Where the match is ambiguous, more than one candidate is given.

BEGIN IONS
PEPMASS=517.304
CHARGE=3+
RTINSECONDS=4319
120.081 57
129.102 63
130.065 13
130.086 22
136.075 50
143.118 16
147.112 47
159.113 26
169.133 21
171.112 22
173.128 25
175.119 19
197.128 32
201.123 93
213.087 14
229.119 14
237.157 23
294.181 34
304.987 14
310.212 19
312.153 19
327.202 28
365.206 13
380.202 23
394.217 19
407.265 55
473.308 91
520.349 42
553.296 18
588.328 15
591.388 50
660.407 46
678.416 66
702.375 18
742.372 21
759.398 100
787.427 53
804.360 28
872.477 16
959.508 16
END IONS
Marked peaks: 147.112 (y1 +K), 473.308 (y4 +PTK), 237.157 (y4(2+)), 588.328 (y5 +D), 702.375 (y6 +N), 759.398 (y7 +G), 380.202 (y7(2+)), 872.477 (y8 +L), 959.508 (y9 +S), 294.181 (b3 +PPV), 407.265 (b4 +I), 520.349 (b5 +L), 591.388 (b6 +A), 678.416 (b7 +S), 129.102 (y1-18), 130.086 (y1-17), 742.372 (y7-17), 660.407 (b7-18), 143.118 (internal LG-28), 169.133 (internal PV-28), 171.112 (internal LG), 173.128 (internal SL-28), 197.128 (internal PV), 201.123 (internal SL), 213.087 (internal DP), 310.212 (internal PVI), 327.202 (internal PTK)
Suggested sequence: PPVILASLGNDPTKK
Confidence: 99%
Modifications: none | Calculated mass: 1548.8875 Da | Explained intensity: 75% | Bonds covered: 10 of 14 | Precursor neutral mass: 1548.890 Da | Peptide ends: one end was not made by the enzyme

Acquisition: Digestion: trypsin. Instrument used: Q Exactive HF-X. Fragmentation used: HCD.